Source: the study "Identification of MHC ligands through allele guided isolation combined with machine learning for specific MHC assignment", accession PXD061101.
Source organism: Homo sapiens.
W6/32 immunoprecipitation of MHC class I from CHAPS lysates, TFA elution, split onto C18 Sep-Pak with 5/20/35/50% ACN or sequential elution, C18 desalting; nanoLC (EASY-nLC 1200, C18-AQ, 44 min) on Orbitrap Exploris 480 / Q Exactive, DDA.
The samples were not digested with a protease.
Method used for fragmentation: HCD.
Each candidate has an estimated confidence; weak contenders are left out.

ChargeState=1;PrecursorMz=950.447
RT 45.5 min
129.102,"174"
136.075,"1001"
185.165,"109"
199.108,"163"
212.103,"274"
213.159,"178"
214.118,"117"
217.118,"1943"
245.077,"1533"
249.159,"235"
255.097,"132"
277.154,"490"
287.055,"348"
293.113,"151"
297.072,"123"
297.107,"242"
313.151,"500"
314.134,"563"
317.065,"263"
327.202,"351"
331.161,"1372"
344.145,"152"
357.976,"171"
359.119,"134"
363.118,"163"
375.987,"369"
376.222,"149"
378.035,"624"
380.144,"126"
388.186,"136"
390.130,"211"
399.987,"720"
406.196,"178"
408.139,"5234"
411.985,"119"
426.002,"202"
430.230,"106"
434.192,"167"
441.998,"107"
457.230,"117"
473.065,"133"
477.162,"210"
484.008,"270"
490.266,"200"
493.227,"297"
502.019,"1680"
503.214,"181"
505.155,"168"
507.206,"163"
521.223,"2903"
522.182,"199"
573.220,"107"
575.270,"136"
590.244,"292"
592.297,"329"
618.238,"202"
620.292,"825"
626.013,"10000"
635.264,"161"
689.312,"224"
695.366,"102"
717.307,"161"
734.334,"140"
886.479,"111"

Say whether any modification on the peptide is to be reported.
None to report.

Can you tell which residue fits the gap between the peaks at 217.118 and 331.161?
The peaks are 114.043 apart, matching asparagine (N) with residue mass 114.043.

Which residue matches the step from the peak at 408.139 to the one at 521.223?
Measured gap 113.084 versus residue mass 113.084: a match to leucine or isoleucine (L/I).

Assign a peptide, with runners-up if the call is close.
* DEYLVNPT | high, 99%

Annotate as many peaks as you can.
136.075,Imm-Y
185.165,int LV-CO
199.108,y2-H2O
212.103,int NP
213.159,int LV
214.118,int VN
217.118,y2
245.077,b2
249.159,int YL-CO
277.154,int YL
293.113,int EY
313.151,y3-H2O
327.202,int LVN
331.161,y3
376.222,int YLV
380.144,a3
388.186,int EYL-H2O
406.196,int EYL
408.139,b3
430.230,y4
490.266,int YLVN
493.227,a4
503.214,b4-H2O
521.223,b4
592.297,a5
620.292,b5
717.307,b6-NH3
734.334,b6

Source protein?
Protein zer-1 homolog (ZER1, Q7Z7L7), residues 154 to 161.

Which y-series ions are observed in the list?
y2, y3 and y4.

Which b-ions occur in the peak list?
b2, b3, b4, b5 and b6.